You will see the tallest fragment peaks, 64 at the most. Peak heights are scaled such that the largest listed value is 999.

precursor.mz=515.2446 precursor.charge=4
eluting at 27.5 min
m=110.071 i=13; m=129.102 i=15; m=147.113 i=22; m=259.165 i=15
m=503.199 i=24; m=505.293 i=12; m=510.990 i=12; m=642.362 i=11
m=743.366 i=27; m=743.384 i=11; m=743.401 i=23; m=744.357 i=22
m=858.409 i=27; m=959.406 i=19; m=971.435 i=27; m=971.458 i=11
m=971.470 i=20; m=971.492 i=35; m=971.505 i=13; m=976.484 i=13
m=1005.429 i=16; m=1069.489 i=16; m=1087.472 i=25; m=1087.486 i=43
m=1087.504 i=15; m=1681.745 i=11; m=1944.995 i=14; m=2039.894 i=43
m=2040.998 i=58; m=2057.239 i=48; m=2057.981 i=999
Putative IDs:
1) [+42.0106]-ADHHLQNTQPMTHQMVK | probable
Elemental formula: C86H136N28O27S2
Theoretical neutral mass: 2056.9571 Da
Precursor mass error: -3.8 ppm
Explained intensity: 11%
From protein: Oleosin (LOC107953616, A0A1U8NZS8)
Protein's organism: Gossypium hirsutum
Identified fragments: 147.11 [y1]; 743.38 [y6]; 971.47 [y8]; 503.20 [b4]; 1087.49 [b9]; 1681.75 [b14]; 129.10 [y1-H2O]; 1069.49 [b9-H2O]; 510.99 [precursor-NH3++++]; 110.07 [imm. H]

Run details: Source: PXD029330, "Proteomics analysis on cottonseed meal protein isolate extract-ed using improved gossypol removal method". The sample is from Gossypium hirsutum. Conditions of this sample: material: cottonseed meal protein isolate; treatment: gossypol removal (phosphoric acid in ethanol). Proteins were proteolysed with trypsin. Which instrument? TripleTOF 6600.